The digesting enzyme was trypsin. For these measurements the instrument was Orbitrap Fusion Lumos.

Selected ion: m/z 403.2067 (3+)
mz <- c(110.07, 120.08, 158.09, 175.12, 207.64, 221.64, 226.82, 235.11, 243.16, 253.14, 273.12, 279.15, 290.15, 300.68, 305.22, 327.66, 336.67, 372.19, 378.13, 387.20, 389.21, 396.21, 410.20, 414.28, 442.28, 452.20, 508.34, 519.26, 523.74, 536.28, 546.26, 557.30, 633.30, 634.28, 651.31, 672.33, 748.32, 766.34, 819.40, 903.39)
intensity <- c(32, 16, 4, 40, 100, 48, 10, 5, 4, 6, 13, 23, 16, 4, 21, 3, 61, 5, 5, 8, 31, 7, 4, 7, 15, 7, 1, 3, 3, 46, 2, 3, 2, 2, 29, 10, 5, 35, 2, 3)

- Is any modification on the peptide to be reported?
  Yes. The peptide carries the following: a TMTpro tag on the N-terminus.

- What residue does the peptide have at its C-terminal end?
  Arginine (R)

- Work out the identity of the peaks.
  175.12 (y1), 290.15 (y2), 389.21 (y3), 536.28 (y4), 651.31 (y5), 766.34 (y6), 442.28 (b1), 221.64 (b1^2+), 557.30 (b2), 279.15 (b2^2+), 672.33 (b3), 336.67 (b3^2+), 819.40 (b4), 410.20 (b4^2+), 158.09 (y1-17), 273.12 (y2-17), 372.19 (y3-17), 519.26 (y4-17), 633.30 (y5-18), 634.28 (y5-17), 748.32 (y6-18), 327.66 (b3-18^2+), 414.28 (a1), 378.13 (int(DDF)), 110.07 (H immonium), 120.08 (F immonium), 305.22 (intact tag)

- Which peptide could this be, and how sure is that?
  [+304.2071]-HDDFVDR
Assignment confidence: confident

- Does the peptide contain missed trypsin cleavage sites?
  It has none.

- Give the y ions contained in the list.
  y1, y2, y3, y4, y5 and y6.

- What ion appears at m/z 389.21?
  At m/z 389.21: y3, corresponding to the last 3 residues (VDR), charge 1+.